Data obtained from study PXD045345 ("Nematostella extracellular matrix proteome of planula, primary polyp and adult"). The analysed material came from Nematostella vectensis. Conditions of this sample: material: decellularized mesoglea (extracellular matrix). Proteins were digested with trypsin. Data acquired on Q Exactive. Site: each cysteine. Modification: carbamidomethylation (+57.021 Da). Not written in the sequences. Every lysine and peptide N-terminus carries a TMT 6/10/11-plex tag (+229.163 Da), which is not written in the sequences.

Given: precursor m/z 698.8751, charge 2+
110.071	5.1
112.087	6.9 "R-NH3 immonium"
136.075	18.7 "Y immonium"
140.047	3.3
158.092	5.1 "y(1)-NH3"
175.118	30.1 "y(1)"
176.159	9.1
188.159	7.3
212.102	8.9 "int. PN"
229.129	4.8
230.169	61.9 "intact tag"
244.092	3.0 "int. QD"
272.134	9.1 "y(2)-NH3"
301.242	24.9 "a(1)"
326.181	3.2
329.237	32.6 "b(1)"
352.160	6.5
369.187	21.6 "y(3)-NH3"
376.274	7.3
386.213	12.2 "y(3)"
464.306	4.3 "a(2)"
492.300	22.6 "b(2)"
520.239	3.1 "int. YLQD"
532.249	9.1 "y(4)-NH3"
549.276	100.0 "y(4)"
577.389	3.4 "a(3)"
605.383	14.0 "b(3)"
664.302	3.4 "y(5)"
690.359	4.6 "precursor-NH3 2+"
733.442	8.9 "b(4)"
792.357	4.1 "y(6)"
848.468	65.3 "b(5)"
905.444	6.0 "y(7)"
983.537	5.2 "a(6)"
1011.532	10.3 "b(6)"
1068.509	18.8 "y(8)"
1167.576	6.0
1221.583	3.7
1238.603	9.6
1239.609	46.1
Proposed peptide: VYLQDYPNR
Conf.: 99%
Alternatives: none
PTMs: only the fixed ones; Matched intensity: 82%; Bond coverage: 7 of 8; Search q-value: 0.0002; Protein match: Complement component C3 (NvC3-1, B9X080); Protein positions: 51-59; Organism: Nematostella vectensis; Measured neutral mass: 1395.736 Da; Residues whose order the peaks leave open: P7-N8